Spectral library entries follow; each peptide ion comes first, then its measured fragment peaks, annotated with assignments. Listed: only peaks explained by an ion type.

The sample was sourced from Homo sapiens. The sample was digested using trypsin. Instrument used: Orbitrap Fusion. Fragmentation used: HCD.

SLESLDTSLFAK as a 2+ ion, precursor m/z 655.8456
120.081;0.284 "immonium F"
129.102;0.051 "y1-18"
130.086;0.034 "y1-17"
147.113;0.070 "y1"
173.129;1.000 "a2"
199.071;0.045 "internal-ES-18"
201.123;0.376 "b2"
217.082;0.044 "internal-ES"
218.150;0.079 "y2"
243.135;0.033 "internal-LE"
312.154;0.049 "b3-18"
330.165;0.090 "b3"
365.219;0.202 "y3"
399.187;0.106 "b4-18"
417.199;0.081 "b4"
478.303;0.075 "y4"
512.273;0.025 "b5-18"
565.337;0.116 "y5"
666.383;0.213 "y6"
746.360;0.033 "b7"
763.400;0.038 "y7-18"
764.379;0.027 "y7-17"
781.409;0.333 "y7"
894.495;0.154 "y8"
963.516;0.024 "y9-18"
981.526;0.394 "y9"
1092.557;0.104 "y10-18"
1110.569;0.320 "y10"
Est. probability: 0.99

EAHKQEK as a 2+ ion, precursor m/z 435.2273
129.102;1.000 "y1-18"
130.085;0.551 "y1-17"
147.112;0.354 "y1"
258.144;0.205 "y2-18"
320.135;0.543 "b3-18"
326.181;0.371 "y5-18^2"
335.188;0.703 "y5^2"
338.148;0.363 "b3"
370.707;0.310 "y6^2"
386.202;0.428 "y3-18"
387.188;0.291 "y3-17"
404.215;0.401 "y3"
426.221;0.421 "p-18^2"
426.719;0.466 "p-17^2"
448.232;0.548 "b4-18"
532.308;0.646 "y4"
576.293;0.544 "b5-18"
669.369;0.346 "y5"
Est. probability: 0.99

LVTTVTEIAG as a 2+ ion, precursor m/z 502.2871
147.076;1.000 "y2"
185.165;0.812 "a2"
213.160;0.338 "b2"
260.160;0.110 "y3"
296.197;0.125 "b3-18"
314.208;0.151 "b3"
326.171;0.134 "internal-TEI-18"
344.181;0.249 "internal-TEI"
397.244;0.426 "b4-18"
415.257;0.116 "b4"
431.211;0.121 "internal-TVTE"
496.314;0.268 "b5-18"
514.324;0.129 "b5"
597.364;0.267 "b6-18"
615.372;0.118 "b6"
726.406;0.542 "b7-18"
Est. probability: 0.99